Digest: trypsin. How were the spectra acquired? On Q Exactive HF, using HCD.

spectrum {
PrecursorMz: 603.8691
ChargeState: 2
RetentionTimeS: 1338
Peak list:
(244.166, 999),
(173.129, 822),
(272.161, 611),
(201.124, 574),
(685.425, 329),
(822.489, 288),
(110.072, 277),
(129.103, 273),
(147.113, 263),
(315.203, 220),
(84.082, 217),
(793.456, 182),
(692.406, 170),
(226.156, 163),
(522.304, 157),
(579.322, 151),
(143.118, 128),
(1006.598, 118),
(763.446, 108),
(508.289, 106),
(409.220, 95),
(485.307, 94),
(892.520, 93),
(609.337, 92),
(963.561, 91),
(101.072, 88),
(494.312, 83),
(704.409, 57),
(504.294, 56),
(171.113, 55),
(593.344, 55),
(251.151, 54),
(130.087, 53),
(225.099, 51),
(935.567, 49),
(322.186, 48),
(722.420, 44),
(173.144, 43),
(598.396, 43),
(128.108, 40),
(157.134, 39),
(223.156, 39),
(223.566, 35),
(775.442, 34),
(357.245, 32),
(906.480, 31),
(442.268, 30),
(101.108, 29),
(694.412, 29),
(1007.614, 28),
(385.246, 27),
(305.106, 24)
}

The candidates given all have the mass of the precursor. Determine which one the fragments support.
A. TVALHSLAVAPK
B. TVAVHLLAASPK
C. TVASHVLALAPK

A, namely TVALHSLAVAPK. b and y ions matched: 18 for A, 8 for B and 9 for C.

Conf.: strong, 90%
Peak identities: 84.08 [imm. K-NH3], 101.11 [imm. K], 110.07 [imm. H], 129.10 [y1-H2O], 130.09 [y1-NH3], 143.12 [internal-VA-CO], 147.11 [y1], 171.11 [internal-VA], 173.13 [a2], 201.12 [b2], 223.16 [internal-LH-CO], 225.10 [internal-HS], 226.16 [y2-H2O], 244.17 [y2], 251.15 [internal-LH], 272.16 [b3], 315.20 [y3], 322.19 [internal-ALH], 385.25 [b4], 409.22 [internal-ALHS], 485.31 [y5], 494.31 [a5], 504.29 [b5-H2O], 522.30 [b5], 598.40 [y6], 609.34 [b6], 685.43 [y7], 704.41 [b7-H2O], 722.42 [b7], 775.44 [b8-H2O], 793.46 [b8], 822.49 [y8], 892.52 [b9], 935.57 [y9], 963.56 [b10], 1006.60 [y10]